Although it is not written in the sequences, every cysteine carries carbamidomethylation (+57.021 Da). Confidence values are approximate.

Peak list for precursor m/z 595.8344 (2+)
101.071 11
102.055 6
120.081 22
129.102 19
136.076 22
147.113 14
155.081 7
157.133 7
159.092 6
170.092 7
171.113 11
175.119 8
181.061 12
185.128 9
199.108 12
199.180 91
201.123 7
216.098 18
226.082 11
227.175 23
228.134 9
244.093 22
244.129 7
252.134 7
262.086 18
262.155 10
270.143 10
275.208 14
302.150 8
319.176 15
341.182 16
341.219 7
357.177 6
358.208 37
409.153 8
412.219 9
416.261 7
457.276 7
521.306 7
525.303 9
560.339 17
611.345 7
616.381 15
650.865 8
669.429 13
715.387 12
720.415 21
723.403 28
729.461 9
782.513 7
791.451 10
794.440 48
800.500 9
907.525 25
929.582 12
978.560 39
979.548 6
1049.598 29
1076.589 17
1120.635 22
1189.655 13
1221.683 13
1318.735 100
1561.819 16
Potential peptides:
1) NM(ox)FIVLVPNK, probability 99%
Modified residues: oxidation on M2; Molecular formula: C55H91N13O14S; Theoretical neutral mass: 1189.6529 Da; Error: +1.1 ppm; Share of listed intensity explained: 17%; Bond coverage: 6 of 9; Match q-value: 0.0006; Measured neutral mass: 1189.654 Da; Order not fixed by the main ion series: N1-M2, V5-L6, P8-N9
Annotation:
120.08 → imm. F
129.10 → y1-18
147.11 → y1
244.13 → y2-17
262.09 → b2
341.18 → y3-17
358.21 → y3
409.15 → b3
457.28 → y4
669.43 → y6
782.51 → y7
929.58 → y8

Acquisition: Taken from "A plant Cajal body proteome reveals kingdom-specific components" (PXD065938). The sample analysed here came from Nicotiana benthamiana. Sample details: material: leaf nuclear fractions and isolated Cajal bodies; extract: fluorescence-activated sorted nuclei and particles, crosslink reversed; method: label-free, Orbitrap Exploris 480, top20 HCD; pooled peak list. For digestion, trypsin was used. Note that fragments of known charge are reported as if singly charged.